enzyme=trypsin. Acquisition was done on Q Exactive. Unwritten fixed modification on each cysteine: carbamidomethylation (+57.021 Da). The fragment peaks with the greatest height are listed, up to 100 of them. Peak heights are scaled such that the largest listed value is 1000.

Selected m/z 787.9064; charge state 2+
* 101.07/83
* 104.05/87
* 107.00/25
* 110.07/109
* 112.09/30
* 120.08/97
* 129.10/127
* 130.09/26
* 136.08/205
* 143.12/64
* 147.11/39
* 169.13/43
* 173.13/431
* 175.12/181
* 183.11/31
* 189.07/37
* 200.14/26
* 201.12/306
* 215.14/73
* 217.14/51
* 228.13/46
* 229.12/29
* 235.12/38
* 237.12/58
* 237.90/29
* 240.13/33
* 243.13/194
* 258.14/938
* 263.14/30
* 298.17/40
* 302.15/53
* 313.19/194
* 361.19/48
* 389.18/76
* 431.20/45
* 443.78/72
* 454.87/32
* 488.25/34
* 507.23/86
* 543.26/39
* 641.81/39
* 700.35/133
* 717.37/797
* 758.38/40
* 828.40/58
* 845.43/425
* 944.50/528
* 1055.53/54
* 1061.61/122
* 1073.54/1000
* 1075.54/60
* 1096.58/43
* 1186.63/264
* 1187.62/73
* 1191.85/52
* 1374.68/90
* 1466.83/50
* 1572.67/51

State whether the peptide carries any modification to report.
No, none.

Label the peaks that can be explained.
y1+ +R = 175.12; y4+ +SMN = 507.23; y6+ +PL = 717.37; y7+ +Q = 845.43; y8+ +V = 944.50; y9+ +E = 1073.54; y10+ +I = 1186.63; y12+ +GM = 1374.68; b2+ +SL = 201.12; b3+ +G = 258.14; b4+ +M = 389.18; y6-NH3+ = 700.35; y7-NH3+ = 828.40; y9-H2O+ = 1055.53; b2-H2O+ = 183.11; b3-H2O+ = 240.13; a2+ = 173.13; a4+ = 361.19; int GM = 189.07; int VQ-CO = 200.14; int IE-CO = 215.14; int VQ = 228.13; int EV = 229.12; int IE = 243.13; int PLS = 298.17; int LGM = 302.15; int GMIE = 431.20; int PLSMN = 543.26; imm(Q) = 101.07; imm(M) = 104.05; imm(R-NH3) = 112.09

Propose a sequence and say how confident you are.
{"SLGMIEVQPLSMNR": "firm, 99%"}

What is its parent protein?
Major capsid protein E (FUT82_00560, A0A0B7GZV8, Treponema phagedenis), residues 81 to 94.

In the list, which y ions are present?
y1, y4, y6, y7, y8, y9, y10 and y12.

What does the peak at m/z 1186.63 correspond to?
What appears at m/z 1186.63 is y10+, namely the last 10 residues (IEVQPLSMNR), charge 1+.

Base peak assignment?
m/z 1073.54 is labelled y9+, which refers to the last 9 residues (EVQPLSMNR), charge 1+.